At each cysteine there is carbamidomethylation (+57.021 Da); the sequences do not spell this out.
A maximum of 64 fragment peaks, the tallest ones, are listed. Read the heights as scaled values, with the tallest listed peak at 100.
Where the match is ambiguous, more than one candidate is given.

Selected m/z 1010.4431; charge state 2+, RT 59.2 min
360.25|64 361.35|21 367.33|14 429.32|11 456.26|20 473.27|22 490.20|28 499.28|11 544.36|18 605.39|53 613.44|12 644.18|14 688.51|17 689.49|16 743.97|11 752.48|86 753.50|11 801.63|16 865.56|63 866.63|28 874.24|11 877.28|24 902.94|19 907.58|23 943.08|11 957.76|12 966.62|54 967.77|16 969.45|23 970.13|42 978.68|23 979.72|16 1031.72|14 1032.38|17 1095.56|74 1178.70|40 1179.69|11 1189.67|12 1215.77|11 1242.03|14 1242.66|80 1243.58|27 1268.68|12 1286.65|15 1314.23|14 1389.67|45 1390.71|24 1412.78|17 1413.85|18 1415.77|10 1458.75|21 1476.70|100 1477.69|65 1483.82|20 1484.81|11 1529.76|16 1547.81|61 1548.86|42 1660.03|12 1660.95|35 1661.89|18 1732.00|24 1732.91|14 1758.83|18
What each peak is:
ion	m/z
b3	360.25
y3	361.35
b4-NH3	456.26
b4	473.27
b5	544.36
y5	605.39
b6-H2O	613.44
y6	752.48
y6+i	753.50
y7	865.56
b8-H2O	907.58
y8	966.62
y8+i	967.77
y9	1095.56
y10	1242.66
y10+i	1243.58
b11	1268.68
y11	1389.67
y11+i	1390.71
b12	1415.77
y12-H2O	1458.75
y12	1476.70
y12+i	1477.69
y13-H2O	1529.76
y13	1547.81
y13+i	1548.86
y14	1660.95
y14+i	1661.89
y15	1732.00
y15+i	1732.91
b15	1758.83
Interpretation: CQALASFM[Oxidation]ETLM[Oxidation]DEVSR
Estimated probability: 0.99
Alternative assignments: none found
Modified residues: oxidation on M8 and oxidation on M12; Formula: C82H134N22O31S3; Cleavages seen: 13 of 16; Protein: Period circadian protein (per, P07663); Species: Drosophila melanogaster; Observed mass: 2018.872 Da; Residues whose order the peaks leave open: C1-Q2, D13-E14, S16-R17

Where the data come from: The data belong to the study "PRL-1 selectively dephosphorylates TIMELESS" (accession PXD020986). Species: Drosophila melanogaster. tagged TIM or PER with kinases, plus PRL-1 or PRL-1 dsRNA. Experimental condition: strain: S2; material: cells, immunoprecipitated gel band. Digestion: trypsin. Tandem mass spectra were obtained on LTQ Orbitrap Elite by means of CID fragmentation. Fragment m/z values are accurate only to about 0.5.